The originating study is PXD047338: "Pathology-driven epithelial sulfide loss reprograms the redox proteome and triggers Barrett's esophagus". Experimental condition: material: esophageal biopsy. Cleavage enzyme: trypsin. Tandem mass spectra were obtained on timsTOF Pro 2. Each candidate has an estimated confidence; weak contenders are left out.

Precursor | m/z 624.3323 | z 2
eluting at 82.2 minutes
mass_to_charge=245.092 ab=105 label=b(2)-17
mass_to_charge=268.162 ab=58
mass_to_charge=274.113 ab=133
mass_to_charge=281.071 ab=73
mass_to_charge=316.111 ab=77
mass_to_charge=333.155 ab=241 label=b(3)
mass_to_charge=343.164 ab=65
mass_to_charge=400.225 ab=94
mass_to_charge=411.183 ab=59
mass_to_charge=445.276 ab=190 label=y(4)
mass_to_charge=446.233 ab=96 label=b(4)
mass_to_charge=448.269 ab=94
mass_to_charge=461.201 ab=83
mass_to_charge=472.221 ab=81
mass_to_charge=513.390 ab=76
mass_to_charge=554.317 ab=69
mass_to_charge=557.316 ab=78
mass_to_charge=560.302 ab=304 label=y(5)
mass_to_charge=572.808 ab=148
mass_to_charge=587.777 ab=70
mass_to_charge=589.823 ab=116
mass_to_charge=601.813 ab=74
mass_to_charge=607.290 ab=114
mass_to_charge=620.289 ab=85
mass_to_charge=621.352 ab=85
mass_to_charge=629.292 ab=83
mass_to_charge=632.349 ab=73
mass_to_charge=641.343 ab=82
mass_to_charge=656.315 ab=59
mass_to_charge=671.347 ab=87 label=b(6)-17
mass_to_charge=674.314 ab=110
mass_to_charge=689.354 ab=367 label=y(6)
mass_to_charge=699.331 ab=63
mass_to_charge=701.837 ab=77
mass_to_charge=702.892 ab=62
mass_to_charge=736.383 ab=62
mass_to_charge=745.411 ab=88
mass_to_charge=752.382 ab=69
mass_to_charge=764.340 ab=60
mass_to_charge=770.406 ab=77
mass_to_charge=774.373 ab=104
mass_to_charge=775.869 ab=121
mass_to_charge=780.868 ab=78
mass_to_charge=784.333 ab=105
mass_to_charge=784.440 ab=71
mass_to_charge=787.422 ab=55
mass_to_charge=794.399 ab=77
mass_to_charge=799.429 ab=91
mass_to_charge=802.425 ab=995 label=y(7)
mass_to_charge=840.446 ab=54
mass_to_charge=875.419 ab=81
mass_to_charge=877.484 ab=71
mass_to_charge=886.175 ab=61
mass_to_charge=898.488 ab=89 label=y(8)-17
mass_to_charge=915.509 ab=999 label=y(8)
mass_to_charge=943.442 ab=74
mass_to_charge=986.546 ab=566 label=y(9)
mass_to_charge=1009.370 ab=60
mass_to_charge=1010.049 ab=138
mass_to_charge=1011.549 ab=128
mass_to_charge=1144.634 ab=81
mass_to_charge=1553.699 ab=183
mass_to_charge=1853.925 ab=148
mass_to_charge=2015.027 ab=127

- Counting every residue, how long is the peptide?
  Length: 11 residues.

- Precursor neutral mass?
  1246.650 Da, where the mass equals 2 times (m/z − 1.00728).

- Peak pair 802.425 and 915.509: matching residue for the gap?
  Here the gap is 113.084, a match for leucine or isoleucine (L/I) with its residue mass of 113.084.

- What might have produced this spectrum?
  NFALLEDVQAK [99%]